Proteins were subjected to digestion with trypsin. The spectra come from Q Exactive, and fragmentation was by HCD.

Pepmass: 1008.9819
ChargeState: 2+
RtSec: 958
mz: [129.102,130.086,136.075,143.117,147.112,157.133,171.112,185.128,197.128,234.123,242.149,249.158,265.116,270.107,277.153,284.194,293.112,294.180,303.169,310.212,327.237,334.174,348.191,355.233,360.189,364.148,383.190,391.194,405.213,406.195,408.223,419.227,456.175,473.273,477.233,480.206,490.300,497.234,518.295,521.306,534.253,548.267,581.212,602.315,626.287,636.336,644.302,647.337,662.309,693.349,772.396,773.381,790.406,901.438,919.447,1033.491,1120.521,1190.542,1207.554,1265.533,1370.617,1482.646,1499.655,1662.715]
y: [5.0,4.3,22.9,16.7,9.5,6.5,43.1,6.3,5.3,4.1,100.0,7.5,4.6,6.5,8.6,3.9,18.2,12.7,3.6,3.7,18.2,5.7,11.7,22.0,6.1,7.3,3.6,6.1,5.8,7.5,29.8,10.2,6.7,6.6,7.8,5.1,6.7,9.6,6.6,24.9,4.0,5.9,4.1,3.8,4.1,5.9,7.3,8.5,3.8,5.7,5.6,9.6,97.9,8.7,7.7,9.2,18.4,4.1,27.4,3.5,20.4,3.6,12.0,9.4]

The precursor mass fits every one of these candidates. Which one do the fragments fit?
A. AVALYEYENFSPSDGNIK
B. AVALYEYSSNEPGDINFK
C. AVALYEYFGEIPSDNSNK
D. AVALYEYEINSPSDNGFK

Candidate B, AVALYEYSSNEPGDINFK.

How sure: almost certain, 99%
Labelled peaks: [(129.102, "y(1)-H2O"), (130.086, "y(1)-NH3"), (136.075, "immonium Y"), (143.117, "a(2)"), (147.112, "y(1)"), (157.133, "internal-AL-CO"), (171.112, "b(2)"), (185.128, "internal-AL"), (242.149, "b(3)"), (265.116, "internal-YE-CO"), (270.107, "internal-PGD"), (277.153, "y(2)-NH3"), (284.194, "internal-VAL"), (293.112, "internal-YE"), (294.180, "y(2)"), (327.237, "a(4)"), (348.191, "internal-ALY"), (355.233, "b(4)"), (383.190, "internal-PGDI"), (391.194, "y(3)-NH3"), (406.195, "internal-LYE"), (408.223, "y(3)"), (456.175, "internal-YEY"), (477.233, "internal-ALYE"), (490.300, "a(5)"), (497.234, "internal-PGDIN"), (518.295, "b(5)"), (521.306, "y(4)"), (636.336, "y(5)"), (644.302, "internal-PGDINF"), (647.337, "b(6)"), (693.349, "y(6)"), (772.396, "y(7)-H2O"), (773.381, "y(7)-NH3"), (790.406, "y(7)"), (901.438, "y(8)-H2O"), (919.447, "y(8)"), (1033.491, "y(9)"), (1120.521, "y(10)"), (1207.554, "y(11)"), (1370.617, "y(12)"), (1499.655, "y(13)"), (1662.715, "y(14)")]